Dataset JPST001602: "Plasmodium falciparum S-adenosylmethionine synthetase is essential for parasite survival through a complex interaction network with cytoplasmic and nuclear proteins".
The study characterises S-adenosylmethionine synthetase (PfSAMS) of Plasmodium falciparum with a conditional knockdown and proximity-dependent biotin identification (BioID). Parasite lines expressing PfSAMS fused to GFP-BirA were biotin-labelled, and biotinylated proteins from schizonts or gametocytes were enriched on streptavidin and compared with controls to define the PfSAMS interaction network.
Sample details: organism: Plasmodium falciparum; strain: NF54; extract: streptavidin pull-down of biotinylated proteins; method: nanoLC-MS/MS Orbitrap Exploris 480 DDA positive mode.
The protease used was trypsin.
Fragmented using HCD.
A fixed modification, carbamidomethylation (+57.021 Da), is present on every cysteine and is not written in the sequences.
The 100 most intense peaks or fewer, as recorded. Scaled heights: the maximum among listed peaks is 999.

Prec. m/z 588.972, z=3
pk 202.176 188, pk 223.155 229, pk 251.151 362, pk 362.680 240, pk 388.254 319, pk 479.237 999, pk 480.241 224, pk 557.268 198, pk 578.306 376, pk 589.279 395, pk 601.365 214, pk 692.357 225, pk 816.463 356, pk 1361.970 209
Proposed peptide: HINNVNEQNTNVQIK, 99%
Mods: none | Calculated monoisotopic mass: 1763.8915 Da | Intensity explained: 73% | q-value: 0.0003 | Residues whose order the peaks leave open: H1-I2, E7-Q8, N9-T10, N11-V12, Q13-K15
Peak labels: b4 (479.237), b5 (578.306), b2 (251.151), y7 (816.463), y3 (388.254), a2 (223.155), b6 (692.357), b4 isotope (480.241), y5 (601.365)